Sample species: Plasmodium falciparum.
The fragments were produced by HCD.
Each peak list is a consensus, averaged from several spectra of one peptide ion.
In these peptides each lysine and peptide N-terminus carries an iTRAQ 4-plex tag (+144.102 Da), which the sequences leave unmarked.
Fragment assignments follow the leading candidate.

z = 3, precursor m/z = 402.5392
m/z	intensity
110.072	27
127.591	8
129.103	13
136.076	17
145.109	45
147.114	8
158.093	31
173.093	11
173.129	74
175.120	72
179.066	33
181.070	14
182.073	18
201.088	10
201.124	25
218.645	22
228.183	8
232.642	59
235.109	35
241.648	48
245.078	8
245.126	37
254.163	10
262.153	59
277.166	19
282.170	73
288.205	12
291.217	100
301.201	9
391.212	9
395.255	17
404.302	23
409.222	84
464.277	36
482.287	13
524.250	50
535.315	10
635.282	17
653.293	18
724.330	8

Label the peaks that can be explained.
immonium H 110.072, intact tag 145.109, y1-NH3 158.093, int AE-CO 173.093, int LS-CO 173.129, y1 175.120, int AE 201.088, int LS 201.124, b3-H2O^2 232.642, int FS 235.109, b3^2 241.648, int ED 245.078, y2-NH3 245.126, y2 262.153, b4^2 277.166, b1 282.170, y3-H2O 391.212, b2 395.255, y3 409.222, b3-H2O 464.277, b3 482.287, y4 524.250, b4-H2O 535.315, y5-H2O 635.282, y5 653.293, y6 724.330

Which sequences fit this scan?
HLSAEDFSR, near certain, 99%

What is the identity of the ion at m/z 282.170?
At m/z 282.170 the ion is b1, which denotes the first residue (H), charge 1+.

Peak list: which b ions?
b1, b2, b3 and b4.